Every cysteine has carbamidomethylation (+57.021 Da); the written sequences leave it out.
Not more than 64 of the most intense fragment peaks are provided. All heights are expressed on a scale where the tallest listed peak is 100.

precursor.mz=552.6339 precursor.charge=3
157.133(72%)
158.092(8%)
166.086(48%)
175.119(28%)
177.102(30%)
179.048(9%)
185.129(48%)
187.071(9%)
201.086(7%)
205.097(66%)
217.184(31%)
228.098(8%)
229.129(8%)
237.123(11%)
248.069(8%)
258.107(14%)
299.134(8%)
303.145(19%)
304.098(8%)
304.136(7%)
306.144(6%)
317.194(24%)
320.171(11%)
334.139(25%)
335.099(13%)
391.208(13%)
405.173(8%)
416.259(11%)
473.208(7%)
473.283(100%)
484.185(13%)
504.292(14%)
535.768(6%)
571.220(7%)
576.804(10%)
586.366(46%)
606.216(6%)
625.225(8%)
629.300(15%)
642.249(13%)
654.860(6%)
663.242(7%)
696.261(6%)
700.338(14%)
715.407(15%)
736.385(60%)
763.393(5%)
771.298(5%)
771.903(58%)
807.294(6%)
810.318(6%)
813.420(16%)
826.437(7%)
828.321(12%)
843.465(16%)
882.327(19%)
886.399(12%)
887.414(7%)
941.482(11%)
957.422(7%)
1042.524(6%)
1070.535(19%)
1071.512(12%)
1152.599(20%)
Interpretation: IAYRPPDQELGVAAR [99%]
Molecular formula: C73H118N22O22 | Precursor error: +0.5 ppm | Intensity explained: 57% | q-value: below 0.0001 | Protein: FRAS1-related extracellular matrix protein 2 (FREM2, F1MFH3) | Species: Bos taurus | Stretches of unproven order: P5-D7
Assignments:
157.133(72%) <a2>
158.092(8%) <y1-NH3>
166.086(48%) <none>
175.119(28%) <y1>
177.102(30%) <none>
179.048(9%) <none>
185.129(48%) <b2>
187.071(9%) <none>
201.086(7%) <none>
205.097(66%) <none>
217.184(31%) <none>
228.098(8%) <none>
229.129(8%) <y2-NH3>
237.123(11%) <none>
248.069(8%) <none>
258.107(14%) <int. QE>
299.134(8%) <none>
303.145(19%) <none>
304.098(8%) <none>
304.136(7%) <none>
306.144(6%) <none>
317.194(24%) <y3>
320.171(11%) <int. YR>
334.139(25%) <none>
335.099(13%) <none>
391.208(13%) <int. AYR>
405.173(8%) <none>
416.259(11%) <y4>
473.208(7%) <none>
473.283(100%) <y5>
484.185(13%) <none>
504.292(14%) <b4>
535.768(6%) <b9^2+>
571.220(7%) <none>
576.804(10%) <y11^2+>
586.366(46%) <y6>
606.216(6%) <none>
625.225(8%) <none>
629.300(15%) <none>
642.249(13%) <none>
654.860(6%) <y12^2+>
663.242(7%) <none>
696.261(6%) <none>
700.338(14%) <none>
715.407(15%) <y7>
736.385(60%) <y13^2+>
763.393(5%) <y14-NH3^2+>
771.298(5%) <none>
771.903(58%) <y14^2+>
807.294(6%) <none>
810.318(6%) <none>
813.420(16%) <b7>
826.437(7%) <y8-NH3>
828.321(12%) <none>
843.465(16%) <y8>
882.327(19%) <none>
886.399(12%) <none>
887.414(7%) <none>
941.482(11%) <b8>
957.422(7%) <none>
1042.524(6%) <a9>
1070.535(19%) <b9>
1071.512(12%) <none>
1152.599(20%) <y11>

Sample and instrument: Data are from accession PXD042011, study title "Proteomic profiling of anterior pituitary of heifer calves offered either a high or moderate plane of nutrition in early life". Material from Bos taurus was analysed. Protein cleavage by trypsin. The mass spectrometer used was Q Exactive HF, with HCD as the fragmentation method.